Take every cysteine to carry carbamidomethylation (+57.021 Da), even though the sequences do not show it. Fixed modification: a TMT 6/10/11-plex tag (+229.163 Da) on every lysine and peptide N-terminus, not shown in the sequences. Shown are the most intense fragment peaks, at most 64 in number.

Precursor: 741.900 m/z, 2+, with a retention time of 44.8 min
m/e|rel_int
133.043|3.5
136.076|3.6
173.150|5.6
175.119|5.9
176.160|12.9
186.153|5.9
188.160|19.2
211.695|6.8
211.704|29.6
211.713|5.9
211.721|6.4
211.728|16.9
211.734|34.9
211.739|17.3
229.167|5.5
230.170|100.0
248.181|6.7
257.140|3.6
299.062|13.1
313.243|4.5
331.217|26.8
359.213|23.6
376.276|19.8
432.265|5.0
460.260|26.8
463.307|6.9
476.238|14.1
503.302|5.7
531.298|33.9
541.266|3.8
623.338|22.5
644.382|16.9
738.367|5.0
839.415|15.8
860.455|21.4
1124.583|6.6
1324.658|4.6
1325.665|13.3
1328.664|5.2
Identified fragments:
y1 376.276
y2 463.307
y3 623.338
y4 738.367
y5 839.415
y8 1124.583
b1 359.213
b2 460.260
b3 531.298
b4 644.382
b6 860.455
a1 331.217
a2 432.265
a3 503.302
immonium C(cam) 133.043
whole tag 230.170
ID: ETAITDCSK - 0.99
PTMs: only the fixed ones
Molecular formula: C56[13C]8H109N13[15N]2O22S
Monoisotopic mass: 1481.7801 Da
Intensity explained: 58%
Protein: Tetratricopeptide repeat protein 1 (Ttc1, Q91Z38)
Residues: 172-180
Stretches of unproven order: none

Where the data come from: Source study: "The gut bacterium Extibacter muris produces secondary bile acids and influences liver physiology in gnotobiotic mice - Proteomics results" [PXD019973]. Sample source (organism): Mus musculus. Recorded for this sample: material: liver. Proteins were proteolysed with trypsin. Instrument for these spectra: Q Exactive HF.